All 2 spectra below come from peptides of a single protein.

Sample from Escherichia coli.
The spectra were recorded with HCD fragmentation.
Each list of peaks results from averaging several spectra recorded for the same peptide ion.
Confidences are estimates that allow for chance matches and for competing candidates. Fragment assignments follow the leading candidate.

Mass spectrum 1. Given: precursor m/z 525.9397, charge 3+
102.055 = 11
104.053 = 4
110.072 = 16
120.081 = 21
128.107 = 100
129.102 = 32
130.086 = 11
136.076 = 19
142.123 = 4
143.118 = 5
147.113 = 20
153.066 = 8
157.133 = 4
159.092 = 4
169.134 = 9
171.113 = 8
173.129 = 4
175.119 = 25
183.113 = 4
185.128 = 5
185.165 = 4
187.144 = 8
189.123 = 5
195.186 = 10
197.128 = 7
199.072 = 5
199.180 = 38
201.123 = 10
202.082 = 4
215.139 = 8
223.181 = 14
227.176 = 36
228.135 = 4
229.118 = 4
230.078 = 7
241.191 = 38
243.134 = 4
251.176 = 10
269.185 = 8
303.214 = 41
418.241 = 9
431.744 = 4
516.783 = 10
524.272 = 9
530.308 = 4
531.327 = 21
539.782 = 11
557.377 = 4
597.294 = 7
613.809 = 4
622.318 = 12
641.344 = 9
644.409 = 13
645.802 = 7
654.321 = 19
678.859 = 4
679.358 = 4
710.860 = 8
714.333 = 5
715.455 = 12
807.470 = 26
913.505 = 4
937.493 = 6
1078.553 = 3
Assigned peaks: imm(M) (104.05) | a1 (128.11) | int. AI-CO (157.13) | y1 (175.12) | int. AI (185.13) | int. II-CO (199.18) | int. ID-CO (201.12) | int. ND-CO (202.08) | int. II (227.18) | int. LN (228.14) | int. ID (229.12) | int. ND (230.08) | a2 (241.19) | b2-H2O (251.18) | b2 (269.19) | y2 (303.21) | y3 (418.24) | y7(2+) (431.74) | y4 (531.33) | y9(2+) (539.78) | y10(2+) (597.29) | y11-CH4SO(2+) (622.32) | y5 (644.41) | y11-NH3(2+) (645.80) | y11(2+) (654.32) | y12-CH4SO(2+) (678.86) | y12-CH4SO(2+) M+1 (679.36) | y12(2+) (710.86) | b6 (714.33) | y6 (715.46) | y8-CH4SO (913.51) | y9 (1078.55)
Possible identities:
* [Acetyl]-LLNDTDM[Oxidation]AIIDKR | confident

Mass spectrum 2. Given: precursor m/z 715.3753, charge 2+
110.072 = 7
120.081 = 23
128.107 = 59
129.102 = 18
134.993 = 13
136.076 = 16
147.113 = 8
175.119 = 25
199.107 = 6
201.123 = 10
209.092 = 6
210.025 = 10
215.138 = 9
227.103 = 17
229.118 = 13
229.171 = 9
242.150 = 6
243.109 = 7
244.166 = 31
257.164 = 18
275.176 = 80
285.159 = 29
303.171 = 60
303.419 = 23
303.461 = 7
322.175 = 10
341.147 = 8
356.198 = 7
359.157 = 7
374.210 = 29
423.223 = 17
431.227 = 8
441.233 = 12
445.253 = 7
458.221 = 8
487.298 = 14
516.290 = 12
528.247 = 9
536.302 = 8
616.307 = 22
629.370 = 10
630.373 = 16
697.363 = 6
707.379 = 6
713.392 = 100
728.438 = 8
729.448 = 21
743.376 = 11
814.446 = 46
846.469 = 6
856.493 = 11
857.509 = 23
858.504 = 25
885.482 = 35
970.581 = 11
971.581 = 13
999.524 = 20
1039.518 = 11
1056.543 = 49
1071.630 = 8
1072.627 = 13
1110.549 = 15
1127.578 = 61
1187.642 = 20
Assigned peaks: imm(F) (120.08) | a1 (128.11) | y1 (175.12) | int. TP (199.11) | int. PE-H2O (209.09) | int. PE (227.10) | int. AGN (243.11) | a2 (275.18) | b2-H2O (285.16) | b2 (303.17) | b3-H2O (356.20) | b3 (374.21) | b4 (431.23) | int. TPEL (441.23) | y4 (487.30) | b5-NH3 (528.25) | b6 (616.31) | y6 (713.39) | y7 (814.45) | y8 (885.48) | y9 (999.52) | b10-NH3 (1039.52) | b10 (1056.54) | b11-NH3 (1110.55) | b11 (1127.58)
Possible identities:
* [Acetyl]-LFAGNATPELAQR | confident

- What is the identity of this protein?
  Ribose-phosphate pyrophosphokinase (prs, P0A717).

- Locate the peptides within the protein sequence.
  LFAGNATPELAQR (6-18), LLNDTDMAIIDKR (183-195).

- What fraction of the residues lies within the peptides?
  Coverage = 26/315 residues = 8%.